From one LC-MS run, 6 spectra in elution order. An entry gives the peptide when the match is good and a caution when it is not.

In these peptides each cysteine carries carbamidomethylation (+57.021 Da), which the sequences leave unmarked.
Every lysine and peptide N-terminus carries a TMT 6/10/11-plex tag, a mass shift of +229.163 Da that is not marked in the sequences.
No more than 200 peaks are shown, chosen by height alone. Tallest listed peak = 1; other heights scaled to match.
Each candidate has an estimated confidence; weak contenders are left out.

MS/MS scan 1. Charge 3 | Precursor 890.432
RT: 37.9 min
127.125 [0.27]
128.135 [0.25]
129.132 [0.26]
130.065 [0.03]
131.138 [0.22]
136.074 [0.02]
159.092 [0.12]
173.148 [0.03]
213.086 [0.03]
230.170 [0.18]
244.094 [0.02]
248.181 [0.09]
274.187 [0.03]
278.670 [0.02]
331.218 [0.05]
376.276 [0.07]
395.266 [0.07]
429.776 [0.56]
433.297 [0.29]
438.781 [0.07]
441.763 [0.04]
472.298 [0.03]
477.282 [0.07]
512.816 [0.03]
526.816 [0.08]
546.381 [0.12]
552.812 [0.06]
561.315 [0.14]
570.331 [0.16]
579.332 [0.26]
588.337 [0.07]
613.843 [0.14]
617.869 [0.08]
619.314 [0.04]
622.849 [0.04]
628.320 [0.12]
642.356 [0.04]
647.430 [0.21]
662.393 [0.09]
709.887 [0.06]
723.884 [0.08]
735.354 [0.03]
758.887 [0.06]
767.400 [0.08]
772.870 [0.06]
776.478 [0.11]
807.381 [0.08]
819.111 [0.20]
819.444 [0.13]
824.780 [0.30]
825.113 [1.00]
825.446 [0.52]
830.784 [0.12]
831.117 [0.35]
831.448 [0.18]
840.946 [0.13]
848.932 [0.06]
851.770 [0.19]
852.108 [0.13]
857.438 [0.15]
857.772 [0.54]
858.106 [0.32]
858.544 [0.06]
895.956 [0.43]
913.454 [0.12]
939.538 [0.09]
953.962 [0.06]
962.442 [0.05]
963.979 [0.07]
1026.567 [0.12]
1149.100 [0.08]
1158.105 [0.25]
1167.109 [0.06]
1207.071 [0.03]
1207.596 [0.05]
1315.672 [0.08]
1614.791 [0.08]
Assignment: TTKS[+79.9663]PSDS[+79.9663]GYSYETIGK via the M+1 peak
Estimated probability: 0.80
Also possible: TTKS[+79.9663]PSDSGY[+79.9663]SYETIGK via the M+1 peak (prob. 0.10); TTKS[+79.9663]PSDSGYS[+79.9663]YETIGK via the M+1 peak (prob. 0.05)
Fragment matches for the first candidate:
127.13: reporter
128.14: reporter
129.13: reporter
131.14: reporter
136.07: imm(Y)
230.17: cleaved tag
331.22: b1
376.28: y1
395.27: b3^2
429.78: b4-98^2
433.30: y2
546.38: y3
579.33: b7-98^2
619.31: b7-18^2
628.32: b7^2
647.43: y4
772.87: b10-98^2
776.48: y5
857.44: precursor-98^3
857.77: precursor-98^3 13C
858.11: precursor-98^3 13C2
858.54: b4-98
939.54: y6
962.44: b13-98^2
1026.57: y7
1315.67: y10-98
1614.79: y13-98

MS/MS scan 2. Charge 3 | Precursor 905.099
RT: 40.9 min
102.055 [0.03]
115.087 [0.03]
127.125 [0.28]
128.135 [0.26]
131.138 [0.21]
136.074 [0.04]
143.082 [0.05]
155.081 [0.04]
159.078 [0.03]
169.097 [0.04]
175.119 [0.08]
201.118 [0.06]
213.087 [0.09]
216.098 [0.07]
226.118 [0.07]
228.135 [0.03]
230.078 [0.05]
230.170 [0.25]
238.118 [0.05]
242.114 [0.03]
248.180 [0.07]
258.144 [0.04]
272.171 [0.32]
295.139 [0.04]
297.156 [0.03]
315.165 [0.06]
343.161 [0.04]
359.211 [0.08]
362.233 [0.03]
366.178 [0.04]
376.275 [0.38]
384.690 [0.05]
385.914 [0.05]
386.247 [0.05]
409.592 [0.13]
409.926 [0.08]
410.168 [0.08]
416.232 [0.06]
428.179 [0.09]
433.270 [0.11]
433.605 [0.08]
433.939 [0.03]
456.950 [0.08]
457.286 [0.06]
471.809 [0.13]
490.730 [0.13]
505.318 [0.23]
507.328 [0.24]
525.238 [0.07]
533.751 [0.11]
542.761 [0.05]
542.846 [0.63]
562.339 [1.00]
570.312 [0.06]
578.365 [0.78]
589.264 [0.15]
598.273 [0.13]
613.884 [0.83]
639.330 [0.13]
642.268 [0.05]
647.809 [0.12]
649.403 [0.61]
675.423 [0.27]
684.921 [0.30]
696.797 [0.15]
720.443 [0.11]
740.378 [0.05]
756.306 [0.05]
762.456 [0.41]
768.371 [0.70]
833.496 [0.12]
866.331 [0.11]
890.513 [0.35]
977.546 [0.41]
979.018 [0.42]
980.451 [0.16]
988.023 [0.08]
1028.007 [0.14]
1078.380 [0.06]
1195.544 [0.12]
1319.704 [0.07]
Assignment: EGPGS[+79.9663]EPDSQVDGGLSGASLGEK via the M+2 peak
Estimated probability: 0.99
Backbone bonds with an ion: 12 of 22
Fragment matches:
102.06: imm(E)
127.13: reporter
128.14: reporter
131.14: reporter
216.10: internal-SGA
228.14: internal-GGL
230.08: internal-DGG
230.17: cleaved tag
258.14: internal-GLS
297.16: internal-SQV-18
315.17: internal-SQV
343.16: internal-QVD
359.21: b1
376.28: y1
416.23: b2
428.18: internal-PDSQ
505.32: y2
562.34: y3
570.31: b4
639.33: b5-98
642.27: internal-PDSQVD
675.42: y4
762.46: y5
768.37: b6-98
833.50: y6
890.51: y7
977.55: y8
980.45: b8-98
1195.54: b10-98
1319.70: y12

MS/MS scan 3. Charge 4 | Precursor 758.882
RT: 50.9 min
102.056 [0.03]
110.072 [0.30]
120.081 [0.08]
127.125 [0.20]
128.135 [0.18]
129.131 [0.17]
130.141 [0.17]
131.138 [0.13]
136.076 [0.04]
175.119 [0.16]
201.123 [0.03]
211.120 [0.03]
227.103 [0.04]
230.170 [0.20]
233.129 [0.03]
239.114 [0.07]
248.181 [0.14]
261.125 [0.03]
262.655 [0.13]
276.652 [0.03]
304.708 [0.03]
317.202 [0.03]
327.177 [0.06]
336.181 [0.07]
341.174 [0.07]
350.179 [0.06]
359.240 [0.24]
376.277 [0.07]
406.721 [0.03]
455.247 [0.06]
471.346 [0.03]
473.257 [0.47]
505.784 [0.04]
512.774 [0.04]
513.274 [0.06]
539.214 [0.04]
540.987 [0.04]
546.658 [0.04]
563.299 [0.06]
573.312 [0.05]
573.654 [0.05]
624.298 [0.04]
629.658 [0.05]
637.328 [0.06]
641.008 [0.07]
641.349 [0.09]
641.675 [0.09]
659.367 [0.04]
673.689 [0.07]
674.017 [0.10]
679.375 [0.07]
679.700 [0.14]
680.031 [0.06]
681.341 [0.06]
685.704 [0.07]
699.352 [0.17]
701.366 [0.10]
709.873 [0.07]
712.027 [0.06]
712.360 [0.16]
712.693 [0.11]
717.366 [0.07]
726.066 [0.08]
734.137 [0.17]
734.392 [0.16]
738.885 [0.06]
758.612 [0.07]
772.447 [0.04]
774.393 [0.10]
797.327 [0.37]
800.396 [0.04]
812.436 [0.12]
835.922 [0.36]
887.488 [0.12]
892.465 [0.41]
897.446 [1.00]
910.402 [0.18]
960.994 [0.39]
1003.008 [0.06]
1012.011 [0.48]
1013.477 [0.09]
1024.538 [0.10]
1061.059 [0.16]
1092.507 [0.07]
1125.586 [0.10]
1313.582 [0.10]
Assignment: SSS[+79.9663]PELVTHLKWDDPYYDIAR via the M+2 peak
Estimated probability: 0.75
Also possible: SS[+79.9663]SPELVTHLKWDDPYYDIAR via the M+2 peak (prob. 0.25)
Fragment matches for the first candidate:
102.06: imm(E)
110.07: imm(H)
127.13: reporter
128.14: reporter
129.13: reporter
130.14: reporter
131.14: reporter
136.08: imm(Y)
175.12: y1
201.12: internal-VT
211.12: internal-TH-28
227.10: internal-PE
230.17: cleaved tag
233.13: internal-PY-28
239.11: internal-TH
261.13: internal-PY
317.20: b1
359.24: y3
471.35: internal-LK
473.26: b3-98
539.21: internal-DPYY
573.31: b11^3
624.30: b9^2
637.33: y5
673.69: b13^3
699.35: b5-98
712.03: b14^3
712.36: b14^3 13C
712.69: b14^3 13C2
797.33: b5
800.40: y6
812.44: b6-98
835.92: y11^2
892.47: y12^2
897.45: y7
960.99: y13^2
1003.01: y14-17^2
1061.06: y15^2
1313.58: y10

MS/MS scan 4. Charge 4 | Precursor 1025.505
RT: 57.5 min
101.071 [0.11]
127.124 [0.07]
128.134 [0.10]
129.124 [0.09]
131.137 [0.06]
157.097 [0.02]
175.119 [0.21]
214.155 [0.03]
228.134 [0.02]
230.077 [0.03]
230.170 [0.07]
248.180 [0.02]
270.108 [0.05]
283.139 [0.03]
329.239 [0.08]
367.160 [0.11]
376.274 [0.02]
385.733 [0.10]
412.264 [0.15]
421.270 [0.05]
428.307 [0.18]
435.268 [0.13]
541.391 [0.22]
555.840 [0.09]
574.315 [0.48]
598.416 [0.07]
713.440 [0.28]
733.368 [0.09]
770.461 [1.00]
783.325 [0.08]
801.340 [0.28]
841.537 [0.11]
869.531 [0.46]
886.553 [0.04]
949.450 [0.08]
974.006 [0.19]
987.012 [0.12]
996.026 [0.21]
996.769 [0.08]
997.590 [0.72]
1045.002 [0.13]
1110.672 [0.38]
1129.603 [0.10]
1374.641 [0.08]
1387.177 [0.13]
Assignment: VVLGDGVQLPPGDYSTT[+79.9663]PGGTLFSTT[+79.9663]PGGTRIIYDR via the M+2 peak
Estimated probability: 0.30
Also possible: VVLGDGVQLPPGDYSTT[+79.9663]PGGTLFS[+79.9663]TTPGGTRIIYDR via the M+2 peak (prob. 0.15); VVLGDGVQLPPGDYS[+79.9663]TTPGGTLFSTT[+79.9663]PGGTRIIYDR via the M+2 peak (prob. 0.10); VVLGDGVQLPPGDYSTT[+79.9663]PGGT[+79.9663]LFSTTPGGTRIIYDR via the M+2 peak (prob. 0.05); something unlisted (prob. 0.40)
Fragment matches for the first candidate:
101.07: imm(Q)
127.12: reporter
128.13: reporter
129.12: reporter
131.14: reporter
157.10: internal-GV
175.12: y1
228.13: internal-VQ
230.08: internal-GDG
230.17: cleaved tag
270.11: internal-PGD
329.24: b1
367.16: internal-PPGD
428.31: b2
541.39: b3
574.32: y10^2
598.42: b4
713.44: b5
770.46: b6
841.54: a7
869.53: b7
996.03: y19-98^2
997.59: b8
1045.00: y19^2
1110.67: b9
1129.60: y10-18

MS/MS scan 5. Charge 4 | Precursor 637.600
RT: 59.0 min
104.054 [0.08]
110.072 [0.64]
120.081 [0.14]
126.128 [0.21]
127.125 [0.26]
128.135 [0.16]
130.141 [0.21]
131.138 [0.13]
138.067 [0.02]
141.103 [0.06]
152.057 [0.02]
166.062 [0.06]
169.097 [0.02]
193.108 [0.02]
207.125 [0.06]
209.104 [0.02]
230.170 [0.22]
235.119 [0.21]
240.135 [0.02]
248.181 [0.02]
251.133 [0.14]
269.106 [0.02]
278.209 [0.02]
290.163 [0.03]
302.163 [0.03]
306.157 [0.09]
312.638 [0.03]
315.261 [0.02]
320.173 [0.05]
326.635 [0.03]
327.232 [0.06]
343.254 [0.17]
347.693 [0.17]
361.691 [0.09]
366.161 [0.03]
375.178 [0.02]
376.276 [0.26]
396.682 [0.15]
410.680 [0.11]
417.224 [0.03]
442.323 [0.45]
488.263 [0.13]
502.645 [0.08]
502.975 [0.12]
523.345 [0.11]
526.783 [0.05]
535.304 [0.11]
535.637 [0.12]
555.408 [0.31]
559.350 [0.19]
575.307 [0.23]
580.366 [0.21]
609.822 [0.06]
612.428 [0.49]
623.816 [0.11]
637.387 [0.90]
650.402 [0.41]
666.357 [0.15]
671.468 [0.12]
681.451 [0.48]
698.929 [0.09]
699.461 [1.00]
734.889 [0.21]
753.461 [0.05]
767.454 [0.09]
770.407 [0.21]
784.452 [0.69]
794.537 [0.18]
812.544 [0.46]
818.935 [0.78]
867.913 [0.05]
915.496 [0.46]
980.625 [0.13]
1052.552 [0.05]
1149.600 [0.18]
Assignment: LVIGSLPAHLS[+79.9663]PHMFGGFK via the M+1 peak
Estimated probability: 0.99
Backbone bonds with an ion: 15 of 18
Fragment matches:
104.05: imm(M)
110.07: imm(H)
120.08: imm(F)
126.13: reporter
127.13: reporter
128.14: reporter
130.14: reporter
131.14: reporter
141.10: internal-PA-28
169.10: internal-PA
207.13: internal-PH-28
209.10: internal-AH
230.17: cleaved tag
235.12: internal-PH
269.11: internal-HM
306.16: internal-PAH
315.26: a1
343.25: b1
366.16: internal-PHM
376.28: y1
442.32: b2
523.35: y2
526.78: y7^2
555.41: b3
559.35: b9^2
575.31: y8^2
580.37: y3
609.82: y9-98^2
612.43: b4
650.40: b11-98^2
666.36: y10-98^2
671.47: a5
681.45: b5-18
698.93: b12-98^2
699.46: b5
734.89: y11-98^2
767.45: b13-98^2
770.41: y12-98^2
784.45: y5
794.54: b6-18
812.54: b6
818.94: y13-98^2
915.50: y6
980.63: b8
1052.55: y7
1149.60: y8

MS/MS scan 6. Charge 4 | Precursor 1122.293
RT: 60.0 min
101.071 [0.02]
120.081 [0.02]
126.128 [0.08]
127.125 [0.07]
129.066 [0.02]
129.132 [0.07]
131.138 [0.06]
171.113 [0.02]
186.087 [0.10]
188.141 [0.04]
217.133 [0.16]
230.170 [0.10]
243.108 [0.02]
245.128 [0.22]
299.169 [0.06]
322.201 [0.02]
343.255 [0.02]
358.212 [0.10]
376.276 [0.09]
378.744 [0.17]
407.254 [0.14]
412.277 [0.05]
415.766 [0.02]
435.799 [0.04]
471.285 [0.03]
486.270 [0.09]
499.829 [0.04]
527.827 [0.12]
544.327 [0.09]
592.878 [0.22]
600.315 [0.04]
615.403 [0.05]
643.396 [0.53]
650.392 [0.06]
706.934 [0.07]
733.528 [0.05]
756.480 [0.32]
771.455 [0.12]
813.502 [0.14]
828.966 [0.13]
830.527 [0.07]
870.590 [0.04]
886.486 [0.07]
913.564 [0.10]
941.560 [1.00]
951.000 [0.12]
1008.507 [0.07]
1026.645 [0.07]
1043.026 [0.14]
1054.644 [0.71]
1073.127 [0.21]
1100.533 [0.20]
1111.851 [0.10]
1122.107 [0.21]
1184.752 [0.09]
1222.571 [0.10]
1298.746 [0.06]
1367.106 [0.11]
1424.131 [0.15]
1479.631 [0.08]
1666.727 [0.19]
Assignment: LGGSVLGQIPFLQNCEDEDS[+79.9663]DEDDELDSVQHKK via the M+2 peak
Estimated probability: 0.95
Backbone bonds with an ion: 19 of 32
Fragment matches:
101.07: imm(Q)
120.08: imm(F)
126.13: reporter
127.13: reporter
129.13: reporter
131.14: reporter
171.11: internal-LG
186.09: internal-GQ
217.13: internal-PF-28
230.17: cleaved tag
243.11: internal-QN
245.13: internal-PF
299.17: internal-LGQ
343.26: b1
358.21: internal-IPF
376.28: y1
435.80: y3^2
486.27: internal-QIPF
499.83: y4^2
544.33: b4
592.88: y6^2
600.32: internal-PFLQN
615.40: a5
643.40: b5
650.39: y7^2
706.93: y8^2
733.53: y2
756.48: b6
771.46: y9^2
813.50: b7
828.97: y10^2
870.59: y3
886.49: y11^2
913.56: a8
941.56: b8
951.00: y12^2
1008.51: y13^2
1026.65: a9
1043.03: y14-98^2
1054.64: b9
1100.53: y15-98^2
1184.75: y6
1222.57: y17-98^2
1367.11: y19-98^2
1424.13: y20-98^2

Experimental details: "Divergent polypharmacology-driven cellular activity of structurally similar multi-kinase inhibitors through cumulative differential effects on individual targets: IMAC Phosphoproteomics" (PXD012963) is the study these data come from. The sample is from Homo sapiens. The study compares two structurally related multi-kinase inhibitors, foretinib and cabozantinib, in lung cancer cells to explain their different anticancer activity. This dataset holds IMAC phosphoproteomics of H1155 cells treated with either drug or DMSO in duplicate, with all six samples combined in one TMT 6-plex pool and split into fractions. Sample details: strain: NCI-H1155; material: cells; health: lung cancer cell line; dose: 1 µM; time: 3 h; extract: IMAC phosphopeptide enrichment; tmt channels: DMSO vehicle, foretinib, cabozantinib (duplicates each). Cleaved with trypsin. The measurements were made on Q Exactive.